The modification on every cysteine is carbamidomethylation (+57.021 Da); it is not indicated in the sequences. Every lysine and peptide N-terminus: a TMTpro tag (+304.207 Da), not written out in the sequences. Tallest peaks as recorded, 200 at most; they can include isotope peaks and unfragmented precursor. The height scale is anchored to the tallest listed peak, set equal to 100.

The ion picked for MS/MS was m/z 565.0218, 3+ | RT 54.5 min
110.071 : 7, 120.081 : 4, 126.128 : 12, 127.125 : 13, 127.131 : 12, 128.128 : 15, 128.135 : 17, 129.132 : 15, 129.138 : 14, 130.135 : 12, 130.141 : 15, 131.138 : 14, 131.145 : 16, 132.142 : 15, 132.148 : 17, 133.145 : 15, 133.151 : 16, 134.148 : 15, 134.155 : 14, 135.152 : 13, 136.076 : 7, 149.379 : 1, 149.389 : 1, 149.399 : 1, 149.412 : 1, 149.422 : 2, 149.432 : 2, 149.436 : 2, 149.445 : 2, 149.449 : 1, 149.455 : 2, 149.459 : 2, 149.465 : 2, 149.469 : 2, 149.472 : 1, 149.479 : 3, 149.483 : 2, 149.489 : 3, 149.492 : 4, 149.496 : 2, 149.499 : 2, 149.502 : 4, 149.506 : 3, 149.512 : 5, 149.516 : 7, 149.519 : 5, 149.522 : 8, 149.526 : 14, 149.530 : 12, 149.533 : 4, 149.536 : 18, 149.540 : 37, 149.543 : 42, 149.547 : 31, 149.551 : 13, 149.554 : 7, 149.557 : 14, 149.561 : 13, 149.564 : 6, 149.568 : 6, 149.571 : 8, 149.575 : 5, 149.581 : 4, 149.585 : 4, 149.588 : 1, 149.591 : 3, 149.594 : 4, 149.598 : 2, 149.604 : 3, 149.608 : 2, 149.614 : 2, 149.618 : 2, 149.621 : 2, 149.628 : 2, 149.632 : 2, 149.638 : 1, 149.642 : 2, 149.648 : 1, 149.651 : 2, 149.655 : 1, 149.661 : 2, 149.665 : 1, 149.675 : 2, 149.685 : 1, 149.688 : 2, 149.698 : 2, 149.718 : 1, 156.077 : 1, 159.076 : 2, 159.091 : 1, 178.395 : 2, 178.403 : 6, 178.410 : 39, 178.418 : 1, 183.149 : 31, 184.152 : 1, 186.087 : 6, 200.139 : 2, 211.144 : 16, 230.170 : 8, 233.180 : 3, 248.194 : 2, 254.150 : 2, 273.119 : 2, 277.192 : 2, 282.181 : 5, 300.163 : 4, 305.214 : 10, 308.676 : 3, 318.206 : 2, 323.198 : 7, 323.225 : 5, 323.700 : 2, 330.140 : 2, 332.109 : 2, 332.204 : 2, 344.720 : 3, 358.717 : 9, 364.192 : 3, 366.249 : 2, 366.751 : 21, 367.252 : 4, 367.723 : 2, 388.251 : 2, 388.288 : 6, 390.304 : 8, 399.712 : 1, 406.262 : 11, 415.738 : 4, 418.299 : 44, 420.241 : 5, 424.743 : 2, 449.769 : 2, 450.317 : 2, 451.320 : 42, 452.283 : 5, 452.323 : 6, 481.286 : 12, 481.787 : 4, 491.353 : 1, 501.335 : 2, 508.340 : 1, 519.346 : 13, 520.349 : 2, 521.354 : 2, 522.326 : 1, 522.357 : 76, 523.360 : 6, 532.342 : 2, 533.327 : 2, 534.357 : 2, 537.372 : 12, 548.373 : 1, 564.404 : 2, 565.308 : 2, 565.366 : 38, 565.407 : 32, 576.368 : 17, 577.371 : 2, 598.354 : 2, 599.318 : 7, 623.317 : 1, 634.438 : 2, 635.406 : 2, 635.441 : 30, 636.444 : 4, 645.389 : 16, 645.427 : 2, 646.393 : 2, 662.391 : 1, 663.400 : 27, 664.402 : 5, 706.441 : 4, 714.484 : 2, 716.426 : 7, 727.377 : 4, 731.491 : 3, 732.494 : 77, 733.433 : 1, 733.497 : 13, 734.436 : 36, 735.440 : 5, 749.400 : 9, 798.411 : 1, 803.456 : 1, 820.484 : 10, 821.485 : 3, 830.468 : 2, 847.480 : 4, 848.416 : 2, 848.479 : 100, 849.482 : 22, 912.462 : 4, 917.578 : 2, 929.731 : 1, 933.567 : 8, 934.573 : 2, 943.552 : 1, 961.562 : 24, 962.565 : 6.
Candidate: TLGSANLPLAK
Est. probability: 99%
PTMs: only the fixed ones
Formula: C64[13C]14H135N15[15N]4O21
Theoretical neutral mass: 1692.0431 Da
Error: +0.3 ppm
Protein: Angiotensin-converting enzyme (ACE, P12821)
Location: 126-136
Organism: Homo sapiens
Observed mass: 1692.044 Da
Order not shown by the fragments: none
Annotated peaks:
| m/z | ion |
|---|---|
| 126.128 | tag reporter |
| 127.125 | tag reporter |
| 127.131 | tag reporter |
| 128.128 | tag reporter |
| 128.135 | tag reporter |
| 129.132 | tag reporter |
| 129.138 | tag reporter |
| 130.135 | tag reporter |
| 130.141 | tag reporter |
| 131.138 | tag reporter |
| 131.145 | tag reporter |
| 132.142 | tag reporter |
| 132.148 | tag reporter |
| 133.145 | tag reporter |
| 133.151 | tag reporter |
| 134.148 | tag reporter |
| 134.155 | tag reporter |
| 135.152 | tag reporter |
| 159.076 | internal-SA |
| 183.149 | internal-LP-CO |
| 184.152 | internal-LP-CO 13C |
| 186.087 | internal-AN |
| 211.144 | internal-LP |
| 273.119 | internal-SAN |
| 282.181 | internal-PLA |
| 305.214 | cleaved tag |
| 330.140 | internal-GSAN |
| 366.751 | y4²⁺ |
| 367.252 | y4²⁺ 13C |
| 406.262 | b1 |
| 451.320 | y1 |
| 452.323 | y1 13C |
| 491.353 | a2 |
| 501.335 | b2-H2O |
| 519.346 | b2 |
| 520.349 | b2 13C |
| 522.357 | y2 |
| 523.360 | y2 13C |
| 548.373 | a3 |
| 576.368 | b3 |
| 577.371 | b3 13C |
| 635.406 | a4 |
| 635.441 | y3 |
| 636.444 | y3 13C |
| 645.389 | b4-H2O |
| 646.393 | b4-H2O 13C |
| 663.400 | b4 |
| 664.402 | b4 13C |
| 706.441 | a5 |
| 714.484 | y4-H2O |
| 716.426 | b5-H2O |
| 732.494 | y4 |
| 733.497 | y4 13C |
| 734.436 | b5 |
| 735.440 | b5 13C |
| 820.484 | a6 |
| 821.485 | a6 13C |
| 830.468 | b6-H2O |
| 848.479 | b6 |
| 849.482 | b6 13C |
| 933.567 | a7 |
| 934.573 | a7 13C |
| 943.552 | b7-H2O |
| 961.562 | b7 |
| 962.565 | b7 13C |

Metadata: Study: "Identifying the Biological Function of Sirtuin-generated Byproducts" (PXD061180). Sample source (organism): Homo sapiens. Recorded for this sample: strain: HCT116; material: cell lysate; extract: soluble fraction after 48-58 °C heat gradient; multiplexed treatments: water control, O-acetyl-ADP-ribose, ADP-ribose, nicotinamide, NAD, AMP (1 mM each). Digestion: trypsin. Mass spectrometer Orbitrap Fusion Lumos, fragmentation HCD.